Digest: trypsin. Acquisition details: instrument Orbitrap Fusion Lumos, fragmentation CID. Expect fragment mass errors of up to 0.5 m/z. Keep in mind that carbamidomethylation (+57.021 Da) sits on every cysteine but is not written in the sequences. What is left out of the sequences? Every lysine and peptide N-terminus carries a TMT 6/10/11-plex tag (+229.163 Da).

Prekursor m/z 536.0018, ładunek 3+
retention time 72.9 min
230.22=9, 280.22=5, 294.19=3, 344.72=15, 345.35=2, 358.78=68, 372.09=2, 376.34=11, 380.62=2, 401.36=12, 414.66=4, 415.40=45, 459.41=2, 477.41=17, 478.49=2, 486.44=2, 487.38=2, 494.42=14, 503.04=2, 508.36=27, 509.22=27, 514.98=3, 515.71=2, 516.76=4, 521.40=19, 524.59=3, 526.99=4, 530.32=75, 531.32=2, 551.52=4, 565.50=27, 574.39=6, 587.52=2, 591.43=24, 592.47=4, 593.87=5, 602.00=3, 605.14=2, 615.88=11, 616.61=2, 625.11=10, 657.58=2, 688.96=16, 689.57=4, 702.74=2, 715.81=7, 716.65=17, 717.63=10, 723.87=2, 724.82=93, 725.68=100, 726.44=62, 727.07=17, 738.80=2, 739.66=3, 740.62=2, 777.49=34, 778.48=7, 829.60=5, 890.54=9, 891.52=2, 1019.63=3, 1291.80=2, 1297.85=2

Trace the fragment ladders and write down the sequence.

The precursor has m/z 536.0018 and charge 3+, which gives a neutral mass of 1604.984 Da.

y ions, from the C-terminus, starting at water plus a proton (19.018):
y1 376.34: +357.32 = K(+229.16)
y2 477.41: +101.07 = T
y3 591.43: +114.02 = N
y4 777.49: +186.06 = W
y5 890.54: +113.05 = L/I
y6 1019.63: +129.09 = E
Beyond the last y ion, up to the whole peptide (MH+): 586.36 = K(+229.16) with the terminal +229.16

b ladder from the N-terminus, baseline proton = 1.007:
b1 587.52: +586.51 = K(+229.16) with the terminal +229.16
b2 716.65: +129.13 = E
b3 829.60: +112.95 = L/I

The matching sequence is KEIWNTK, which has a calculated mass of 1604.986 Da. Caveat: nothing in these steps tells L from I.

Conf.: very high
Assignments: 530.32 = p-H2O(3+), 358.78 = b2(2+), 415.40 = b3(2+), 777.49 = y4, 565.50 = b5(2+), 508.36 = b4(2+), 591.43 = y3, 716.65 = b2, 477.41 = y2, 615.88 = b6(2+), 376.34 = y1, 717.63 = b2+i, 890.54 = y5, 778.48 = y4+i, 574.39 = y3-NH3, 829.60 = b3, 592.47 = y3+i, 294.19 = b1(2+), 1019.63 = y6, 891.52 = y5+i, 478.49 = y2+i, 587.52 = b1